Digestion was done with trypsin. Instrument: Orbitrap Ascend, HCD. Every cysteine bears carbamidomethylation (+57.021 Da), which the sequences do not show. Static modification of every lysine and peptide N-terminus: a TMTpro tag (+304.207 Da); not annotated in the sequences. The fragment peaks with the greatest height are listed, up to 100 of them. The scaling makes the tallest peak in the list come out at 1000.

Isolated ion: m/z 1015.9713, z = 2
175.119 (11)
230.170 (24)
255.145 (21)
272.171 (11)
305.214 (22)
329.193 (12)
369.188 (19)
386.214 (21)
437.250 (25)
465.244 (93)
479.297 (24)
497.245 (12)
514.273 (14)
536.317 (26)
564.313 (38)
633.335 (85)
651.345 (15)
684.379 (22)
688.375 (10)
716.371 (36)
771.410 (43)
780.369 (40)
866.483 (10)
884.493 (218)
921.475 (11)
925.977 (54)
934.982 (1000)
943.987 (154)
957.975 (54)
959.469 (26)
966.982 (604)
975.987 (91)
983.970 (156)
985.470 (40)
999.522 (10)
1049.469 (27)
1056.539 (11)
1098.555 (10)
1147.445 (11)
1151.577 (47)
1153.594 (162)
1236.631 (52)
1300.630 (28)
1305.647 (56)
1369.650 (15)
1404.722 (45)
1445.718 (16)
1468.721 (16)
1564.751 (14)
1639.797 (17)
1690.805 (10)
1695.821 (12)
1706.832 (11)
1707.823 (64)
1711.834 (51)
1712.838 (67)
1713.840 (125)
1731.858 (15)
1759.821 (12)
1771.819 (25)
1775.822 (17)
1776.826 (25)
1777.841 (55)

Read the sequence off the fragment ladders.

The 2+ precursor at m/z 1015.9713 corresponds to a neutral mass of 2029.928 Da.

y ions read from the C-terminal end; the starting point is water plus a proton (19.018):
y1 175.119: +156.101 = R
y2 272.171: +97.052 = P
y3 329.193: +57.022 = G
y4 386.214: +57.021 = G
y5 514.273: +128.059 = Q
y7 684.379: +170.106 = a gap that fits A + V, or G + L/I (order open)
y8 771.410: +87.031 = S
y9 884.493: +113.083 = L/I
y10 999.522: +115.029 = D
y11 1056.539: +57.017 = G
y12 1153.594: +97.055 = P
y13 1300.630: +147.036 = M(+15.99)
The whole peptide (MH+) lies 730.31 above the last y ion, matching residues not identified by this step

The b-ion series, read from the N-terminus, with a start of 1.007 (one proton):
b1 465.244: +464.237 = C(+57.02) with the terminal +304.21
b2 564.313: +99.069 = V
b? 1147.445: +583.132 = residues not identified by this step

Joining the ladders at b 564.313 and y 1300.630: 167.00 = S(+79.97)

The steps fix CVS(ph)M(ox)PGDLS[gap 170.106]QGGPR, where a mass stands for residues that they leave open. L is written for L/I.

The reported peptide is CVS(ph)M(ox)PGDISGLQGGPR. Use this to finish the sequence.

Gap 170.106 -> GL (170.106)
Total: 2029.929 Da calculated, 2029.928 Da from the precursor.

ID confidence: very strong, 99%
Ion assignments: 175.12 y1; 272.17 y2; 329.19 y3; 386.21 y4; 514.27 y5; 684.38 y7; 771.41 y8; 884.49 y9; 999.52 y10; 1056.54 y11; 1153.59 y12; 1300.63 y13; 465.24 b1; 564.31 b2; 1147.45 b7; 255.15 y2-NH3; 369.19 y4-NH3; 497.25 y5-NH3; 866.48 y9-H2O; 1236.63 y13-CH4SO; 1369.65 y14-H3PO4; 1468.72 y15-H3PO4; 633.34 b3-H3PO4; 780.37 b4-H3PO4; 1049.47 b7-H3PO4; 437.25 a1; 536.32 a2; 966.98 prec-H3PO4^2+; 983.97 prec-CH4SO^2+; 305.21 intact tag